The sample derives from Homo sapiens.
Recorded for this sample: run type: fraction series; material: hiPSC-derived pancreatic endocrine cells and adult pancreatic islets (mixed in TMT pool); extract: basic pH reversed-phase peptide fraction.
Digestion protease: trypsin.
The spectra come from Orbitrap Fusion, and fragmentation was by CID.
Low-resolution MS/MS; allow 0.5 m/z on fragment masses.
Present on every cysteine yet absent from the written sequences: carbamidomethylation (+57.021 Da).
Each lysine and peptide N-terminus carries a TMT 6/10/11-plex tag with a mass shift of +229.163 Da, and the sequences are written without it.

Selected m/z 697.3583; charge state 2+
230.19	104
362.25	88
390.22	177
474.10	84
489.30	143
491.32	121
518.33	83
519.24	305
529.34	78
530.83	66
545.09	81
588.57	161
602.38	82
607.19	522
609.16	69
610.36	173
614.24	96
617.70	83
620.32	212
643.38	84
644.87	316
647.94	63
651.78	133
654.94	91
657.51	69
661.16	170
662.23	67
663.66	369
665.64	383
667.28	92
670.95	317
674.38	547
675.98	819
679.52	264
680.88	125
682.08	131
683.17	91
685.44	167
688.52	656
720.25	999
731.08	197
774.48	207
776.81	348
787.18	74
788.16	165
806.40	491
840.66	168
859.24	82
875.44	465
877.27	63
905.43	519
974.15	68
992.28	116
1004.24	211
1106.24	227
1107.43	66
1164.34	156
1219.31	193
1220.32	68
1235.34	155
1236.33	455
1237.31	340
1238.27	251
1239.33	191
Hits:
  CETWVSNLR (99%)
Error: -0.2 ppm
Explained intensity: 25%
Cleavages seen: 5 of 8
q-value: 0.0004
Protein match: Protein delta homolog 1 (DLK1, P80370)
Location: 330-338
Species: Homo sapiens
Matched peaks:
230.19	104 (n/a)
362.25	88 (a1)
390.22	177 (b1)
474.10	84 (n/a)
489.30	143 (y4)
491.32	121 (a2)
518.33	83 (n/a)
519.24	305 (b2)
529.34	78 (n/a)
530.83	66 (n/a)
545.09	81 (n/a)
588.57	161 (n/a)
602.38	82 (b3-H2O)
607.19	522 (n/a)
609.16	69 (n/a)
610.36	173 (n/a)
614.24	96 (n/a)
617.70	83 (n/a)
620.32	212 (b3)
643.38	84 (n/a)
644.87	316 (n/a)
647.94	63 (n/a)
651.78	133 (n/a)
654.94	91 (n/a)
657.51	69 (n/a)
661.16	170 (n/a)
662.23	67 (n/a)
663.66	369 (n/a)
665.64	383 (n/a)
667.28	92 (n/a)
670.95	317 (n/a)
674.38	547 (n/a)
675.98	819 (n/a)
679.52	264 (n/a)
680.88	125 (n/a)
682.08	131 (n/a)
683.17	91 (n/a)
685.44	167 (n/a)
688.52	656 (p-H2O²⁺)
720.25	999 (n/a)
731.08	197 (n/a)
774.48	207 (y6)
776.81	348 (n/a)
787.18	74 (n/a)
788.16	165 (n/a)
806.40	491 (b4)
840.66	168 (n/a)
859.24	82 (n/a)
875.44	465 (y7)
877.27	63 (n/a)
905.43	519 (b5)
974.15	68 (n/a)
992.28	116 (n/a)
1004.24	211 (n/a)
1106.24	227 (n/a)
1107.43	66 (n/a)
1164.34	156 (n/a)
1219.31	193 (n/a)
1220.32	68 (n/a)
1235.34	155 (n/a)
1236.33	455 (n/a)
1237.31	340 (n/a)
1238.27	251 (n/a)
1239.33	191 (n/a)